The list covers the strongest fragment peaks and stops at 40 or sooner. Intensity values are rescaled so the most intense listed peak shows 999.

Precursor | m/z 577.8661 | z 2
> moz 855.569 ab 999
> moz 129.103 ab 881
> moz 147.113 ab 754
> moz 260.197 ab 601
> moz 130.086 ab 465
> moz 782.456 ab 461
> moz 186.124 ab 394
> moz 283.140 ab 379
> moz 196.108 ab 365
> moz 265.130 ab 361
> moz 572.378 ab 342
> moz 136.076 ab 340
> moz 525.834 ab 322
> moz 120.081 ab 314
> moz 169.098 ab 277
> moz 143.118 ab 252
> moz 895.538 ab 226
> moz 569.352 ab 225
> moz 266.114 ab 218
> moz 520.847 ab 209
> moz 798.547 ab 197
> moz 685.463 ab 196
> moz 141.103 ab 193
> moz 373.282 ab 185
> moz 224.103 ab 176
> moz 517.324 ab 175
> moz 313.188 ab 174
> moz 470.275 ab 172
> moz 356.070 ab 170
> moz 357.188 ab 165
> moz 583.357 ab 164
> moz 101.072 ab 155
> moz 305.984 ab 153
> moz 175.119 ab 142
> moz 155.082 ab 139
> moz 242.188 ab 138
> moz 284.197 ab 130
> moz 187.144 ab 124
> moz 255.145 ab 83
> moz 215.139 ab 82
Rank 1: NK(cam)GLIAQILK
Assignment confidence: about even
Competing matches: (cam)-NKGLIAQILK (less likely)
Positional isomers that this scan does not fully resolve.
Observed mass: 1153.718 Da
Assignments under the best match: 101.07 is imm. Q, 129.10 is y1-H2O, 130.09 is y1-NH3, 147.11 is y1, 242.19 is y2-H2O, 260.20 is y2, 283.14 is b2-NH3, 284.20 is internal GLI, 313.19 is internal IAQ, 357.19 is b3, 373.28 is y3, 470.28 is b4, 520.85 is y9++, 569.35 is p-NH3++, 572.38 is y5, 583.36 is b5, 685.46 is y6, 782.46 is b7, 798.55 is y7, 855.57 is y8, 895.54 is b8

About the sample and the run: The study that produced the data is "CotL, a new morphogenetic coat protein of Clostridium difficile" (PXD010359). The origin of the sample is Clostridioides difficile 630. Conditions of this sample: strain: 630; material: spores; extract: total spore proteins, urea 8 M. Cleaved with trypsin. The spectra come from Q Exactive HF, and fragmentation was by HCD.